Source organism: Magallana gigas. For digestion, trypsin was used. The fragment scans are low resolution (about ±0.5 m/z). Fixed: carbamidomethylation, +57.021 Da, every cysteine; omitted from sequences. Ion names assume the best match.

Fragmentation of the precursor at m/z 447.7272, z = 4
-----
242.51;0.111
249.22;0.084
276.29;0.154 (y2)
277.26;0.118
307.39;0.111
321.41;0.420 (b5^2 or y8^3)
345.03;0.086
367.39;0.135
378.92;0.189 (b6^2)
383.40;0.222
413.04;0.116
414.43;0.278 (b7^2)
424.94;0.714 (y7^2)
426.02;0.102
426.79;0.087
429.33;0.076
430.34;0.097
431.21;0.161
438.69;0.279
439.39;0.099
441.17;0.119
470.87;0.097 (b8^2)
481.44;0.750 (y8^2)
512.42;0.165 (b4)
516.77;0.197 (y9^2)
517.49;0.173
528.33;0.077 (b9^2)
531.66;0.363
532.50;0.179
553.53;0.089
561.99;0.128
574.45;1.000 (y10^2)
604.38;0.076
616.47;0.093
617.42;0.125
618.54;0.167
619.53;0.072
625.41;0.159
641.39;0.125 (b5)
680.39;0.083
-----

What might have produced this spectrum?
IRELEDALDGERDTR
Conf.: secure, 99%

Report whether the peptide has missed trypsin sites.
After R2 and R12; 2 in total.

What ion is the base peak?
At m/z 574.45: y10^2, corresponding to the last 10 residues (DALDGERDTR), charge 2+.

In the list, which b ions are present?
b4, b5, b6, b7, b8 and b9.